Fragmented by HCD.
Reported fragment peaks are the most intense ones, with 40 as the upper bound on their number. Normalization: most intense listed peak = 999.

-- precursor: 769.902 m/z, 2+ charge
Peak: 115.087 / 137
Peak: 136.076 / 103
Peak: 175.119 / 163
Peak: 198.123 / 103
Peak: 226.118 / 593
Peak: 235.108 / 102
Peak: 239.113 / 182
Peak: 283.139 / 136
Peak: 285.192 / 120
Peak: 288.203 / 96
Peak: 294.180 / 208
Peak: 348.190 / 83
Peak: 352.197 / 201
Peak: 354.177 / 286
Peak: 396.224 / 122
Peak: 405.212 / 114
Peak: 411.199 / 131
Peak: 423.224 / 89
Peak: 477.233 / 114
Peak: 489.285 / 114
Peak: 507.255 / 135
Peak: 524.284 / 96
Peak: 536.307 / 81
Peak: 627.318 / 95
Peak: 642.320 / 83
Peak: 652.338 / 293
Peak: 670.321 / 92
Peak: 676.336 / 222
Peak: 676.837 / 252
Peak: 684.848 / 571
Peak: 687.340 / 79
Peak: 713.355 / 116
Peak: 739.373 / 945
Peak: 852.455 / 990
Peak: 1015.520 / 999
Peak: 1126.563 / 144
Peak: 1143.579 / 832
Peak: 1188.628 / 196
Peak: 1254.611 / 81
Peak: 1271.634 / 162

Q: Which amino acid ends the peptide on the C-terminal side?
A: R, arginine.

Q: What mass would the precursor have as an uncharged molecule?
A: The m/z less the proton mass (1.00728), all multiplied by 2, is 1537.789 Da.

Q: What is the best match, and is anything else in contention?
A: LGPQQYLSYNSLR - 99%

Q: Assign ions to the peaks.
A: 136.076 [imm Y] | 175.119 [y1] | 198.123 [int(PQ-CO)] | 226.118 [int(PQ)] | 283.139 [int(GPQ)] | 288.203 [y2] | 354.177 [int(PQQ)] | 396.224 [b4] | 405.212 [int(QYL)] | 411.199 [int(GPQQ)] | 507.255 [b5-NH3] | 524.284 [b5] | 627.318 [y10-H2O 2+] | 652.338 [y5] | 670.321 [b6-NH3] | 676.336 [y11-NH3 2+] | 676.837 [y11-NH3 2+ isotope] | 684.848 [y11 2+] | 687.340 [b6] | 713.355 [y12 2+] | 739.373 [y6] | 852.455 [y7] | 1015.520 [y8] | 1126.563 [y9-NH3] | 1143.579 [y9] | 1254.611 [y10-NH3] | 1271.634 [y10]

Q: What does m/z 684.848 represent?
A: The annotation at m/z 684.848 is y11 2+, which stands for the last 11 residues (PQQYLSYNSLR), charge 2+.

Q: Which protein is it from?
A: IgG receptor FcRn large subunit p51 (FCGRT, P55899), residues 53 to 65.

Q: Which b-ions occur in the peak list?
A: b4, b5 and b6.

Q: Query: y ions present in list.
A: y1, y2, y5, y6, y7, y8, y9, y10, y11 and y12.